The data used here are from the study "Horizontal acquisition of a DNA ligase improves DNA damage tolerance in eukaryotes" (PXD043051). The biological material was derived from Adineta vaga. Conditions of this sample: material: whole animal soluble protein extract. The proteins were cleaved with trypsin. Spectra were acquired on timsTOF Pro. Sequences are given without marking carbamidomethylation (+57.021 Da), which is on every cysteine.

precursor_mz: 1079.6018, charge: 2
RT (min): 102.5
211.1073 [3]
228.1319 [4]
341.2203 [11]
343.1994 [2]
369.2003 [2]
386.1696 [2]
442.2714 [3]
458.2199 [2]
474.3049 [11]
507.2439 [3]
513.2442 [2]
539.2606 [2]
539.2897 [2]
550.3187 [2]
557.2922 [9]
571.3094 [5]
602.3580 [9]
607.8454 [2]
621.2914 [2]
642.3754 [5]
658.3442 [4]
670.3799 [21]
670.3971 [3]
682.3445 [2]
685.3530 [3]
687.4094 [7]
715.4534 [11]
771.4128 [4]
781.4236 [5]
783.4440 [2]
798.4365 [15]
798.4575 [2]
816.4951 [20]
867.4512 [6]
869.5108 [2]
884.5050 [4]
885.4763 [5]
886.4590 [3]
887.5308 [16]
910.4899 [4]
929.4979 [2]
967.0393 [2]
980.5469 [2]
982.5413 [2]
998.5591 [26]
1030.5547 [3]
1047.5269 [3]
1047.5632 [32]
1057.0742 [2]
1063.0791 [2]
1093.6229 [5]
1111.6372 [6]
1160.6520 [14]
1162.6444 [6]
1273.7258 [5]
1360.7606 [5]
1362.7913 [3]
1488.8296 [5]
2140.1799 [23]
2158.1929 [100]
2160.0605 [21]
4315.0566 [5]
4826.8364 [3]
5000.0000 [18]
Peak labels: 474.3049 = y4, 602.3580 = y5, 715.4534 = y6, 816.4951 = y7, 887.5308 = y8, 1047.5632 = y9, 1160.6520 = y10, 1273.7258 = y11, 1360.7606 = y12, 1488.8296 = y13, 228.1319 = b2, 341.2203 = b3, 442.2714 = b4, 557.2922 = b5, 670.3799 = b6, 798.4365 = b7, 885.4763 = b8, 998.5591 = b9, 1111.6372 = b10, 869.5108 = y8-H2O, 1030.5547 = y9-NH3, 211.1073 = b2-NH3, 539.2897 = b5-H2O, 781.4236 = b7-NH3, 867.4512 = b8-H2O, 980.5469 = b9-H2O, 1093.6229 = b10-H2O, 2158.1929 = p, 343.1994 = int QIT
Top candidate: VQITDLQSLLCATLQSVLR (firm, 99%)
Chemical formula: C93H164N26O30S
Monoisotopic mass: 2157.1827 Da
Intensity explained: 69%
Bond coverage: 14 of 18
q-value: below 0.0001
Measured neutral mass: 2157.189 Da
Order not shown by the fragments: V1-Q2, S16-R19